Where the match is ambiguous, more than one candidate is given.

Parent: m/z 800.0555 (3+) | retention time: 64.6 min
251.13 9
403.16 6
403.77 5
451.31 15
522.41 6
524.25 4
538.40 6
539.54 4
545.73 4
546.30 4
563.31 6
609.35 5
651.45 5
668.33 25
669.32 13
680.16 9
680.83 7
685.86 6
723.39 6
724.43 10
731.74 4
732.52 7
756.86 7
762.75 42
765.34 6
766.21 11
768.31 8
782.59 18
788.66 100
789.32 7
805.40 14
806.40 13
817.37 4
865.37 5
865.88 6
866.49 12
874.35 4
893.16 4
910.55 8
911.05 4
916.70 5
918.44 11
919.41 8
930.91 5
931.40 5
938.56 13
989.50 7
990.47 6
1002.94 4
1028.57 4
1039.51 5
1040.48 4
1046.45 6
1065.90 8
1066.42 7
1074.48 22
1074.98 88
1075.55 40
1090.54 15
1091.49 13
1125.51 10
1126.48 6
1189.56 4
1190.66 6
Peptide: LHGSENQGTDGLVTAIHGSYWR
Confidence in the match: 99%
Not ruled out: none found
Chemical formula: C104H156N32O34 | Precursor error: -0.6 ppm | Cleavages seen: 11 of 21 | Taxon: Streptomyces formicae | Neutral mass: 2397.145 Da | Order taken from the database: G3-Q7, T9-D10, G11-L12, G18-R22
Peaks accounted for: 251.13 -> b2, 545.73 -> y9++, 668.33 -> y5, 669.32 -> y5 isotope, 680.16 -> b20+++ or y12++, 762.75 -> y21+++, 766.21 -> b7, 788.66 -> y14++, 805.40 -> y6, 865.88 -> b17++, 918.44 -> y7, 919.41 -> y7 isotope, 989.50 -> y8, 1039.51 -> b10, 1074.98 -> y20++, 1090.54 -> y9, 1091.49 -> y9 isotope, 1189.56 -> y10

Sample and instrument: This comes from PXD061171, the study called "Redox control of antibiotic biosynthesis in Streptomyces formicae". The sample originates from Streptomyces formicae. Experimental condition: material: whole-cell biomass; medium: SFM agar; time: 5 days growth. The protein sample was treated with trypsin for digestion. Fragmentation: CID; instrument: Orbitrap Eclipse. Fragments were measured at unit resolution, so match them within 0.5 m/z.